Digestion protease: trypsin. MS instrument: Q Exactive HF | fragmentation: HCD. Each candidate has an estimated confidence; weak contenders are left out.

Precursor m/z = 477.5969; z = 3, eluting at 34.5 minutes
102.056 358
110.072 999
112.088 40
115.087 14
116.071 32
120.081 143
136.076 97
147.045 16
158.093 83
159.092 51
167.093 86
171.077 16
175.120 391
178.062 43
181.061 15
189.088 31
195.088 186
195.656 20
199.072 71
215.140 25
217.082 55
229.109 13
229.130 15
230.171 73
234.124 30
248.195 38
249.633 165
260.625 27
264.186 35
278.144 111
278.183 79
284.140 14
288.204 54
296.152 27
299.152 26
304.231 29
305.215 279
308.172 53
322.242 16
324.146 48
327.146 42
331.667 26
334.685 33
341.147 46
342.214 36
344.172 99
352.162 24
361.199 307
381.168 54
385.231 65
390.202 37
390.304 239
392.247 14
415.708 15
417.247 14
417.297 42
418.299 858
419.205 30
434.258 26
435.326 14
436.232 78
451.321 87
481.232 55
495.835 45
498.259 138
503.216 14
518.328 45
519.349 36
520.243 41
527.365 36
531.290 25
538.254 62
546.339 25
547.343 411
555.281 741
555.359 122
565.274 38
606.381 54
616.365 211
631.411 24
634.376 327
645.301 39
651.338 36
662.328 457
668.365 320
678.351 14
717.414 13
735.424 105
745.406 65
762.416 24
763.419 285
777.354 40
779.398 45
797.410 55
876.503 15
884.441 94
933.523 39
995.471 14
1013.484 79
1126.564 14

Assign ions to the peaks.
y1 +R 175.120, y2 +W 361.199, y3 +H 498.259, y3 2+ 249.633, y4 +G 555.281, y4 2+ 278.144, y5 +L 668.365, y5 2+ 334.685, y6 +E 797.410, y7 +S 884.441, y8 +E 1013.484, b1 +[TMTpro]-L 418.299, b2 +E 547.343, b3 +S 634.376, b4 +E 763.419, b5 +L 876.503, b6 +G 933.523, y1-NH3 158.093, y2-NH3 344.172, y3-NH3 481.232, y4-NH3 538.254, y5-NH3 651.338, y6-H2O 779.398, y6-H2O 2+ 390.202, y8-H2O 995.471, b3-H2O 616.365, b4-H2O 745.406, a1 390.304, a2 519.349, a3 606.381, a4 735.424, internal GH-CO 167.093, internal ES-CO 189.088, internal GH 195.088, internal ES-H2O 199.072, internal ES 217.082, internal HW-CO 296.152, internal LGH 308.172, internal HW 324.146, internal GHW 381.168, imm E 102.056, imm H 110.072, imm R-NH3 112.088, imm W 159.092, intact tag 305.215

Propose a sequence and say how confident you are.
[TMTpro]-LESELGHWR
Confidence: 0.99

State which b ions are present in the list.
b1, b2, b3, b4, b5 and b6.

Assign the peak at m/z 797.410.
m/z 797.410 = y6; the last 6 residues (ELGHWR), charge 1+.